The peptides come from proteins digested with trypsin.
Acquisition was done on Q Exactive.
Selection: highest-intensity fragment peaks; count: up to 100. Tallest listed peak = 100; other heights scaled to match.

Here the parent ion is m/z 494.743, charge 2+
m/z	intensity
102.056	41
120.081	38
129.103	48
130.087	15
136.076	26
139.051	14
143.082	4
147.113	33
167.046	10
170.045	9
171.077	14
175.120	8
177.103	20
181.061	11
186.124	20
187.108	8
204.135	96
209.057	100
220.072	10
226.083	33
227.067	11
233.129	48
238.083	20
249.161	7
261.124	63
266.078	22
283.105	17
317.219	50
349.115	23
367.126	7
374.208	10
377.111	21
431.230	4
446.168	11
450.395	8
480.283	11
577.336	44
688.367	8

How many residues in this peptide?
A total of 9 residues.

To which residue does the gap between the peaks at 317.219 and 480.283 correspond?
Gap 163.064: tyrosine (Y), residue mass 163.063.

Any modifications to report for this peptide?
The answer is yes: cyclisation to pyroglutamate on the N-terminus.

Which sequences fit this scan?
[-17.0265]-QNGEPYIGK
How sure: almost certain, 99%

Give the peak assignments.
102.056 -> imm E, 129.103 -> y_1-H2O, 130.087 -> y_1-NH3, 136.076 -> imm Y, 147.113 -> y_1, 186.124 -> y_2-H2O, 187.108 -> y_2-NH3, 204.135 -> y_2, 209.057 -> b_2-NH3, 226.083 -> b_2, 233.129 -> int. PY-CO, 261.124 -> int. PY, 266.078 -> b_3-NH3, 283.105 -> b_3, 317.219 -> y_3, 374.208 -> int. PYI, 431.230 -> int. PYIG, 480.283 -> y_4, 577.336 -> y_5, 688.367 -> y_6-H2O

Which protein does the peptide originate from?
Cartilage intermediate layer protein 1 (CILP, O75339), residues 611 to 619.

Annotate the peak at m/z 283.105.
The peak at m/z 283.105 comes from b_3, that is, the first 3 residues (QNG), charge 1+.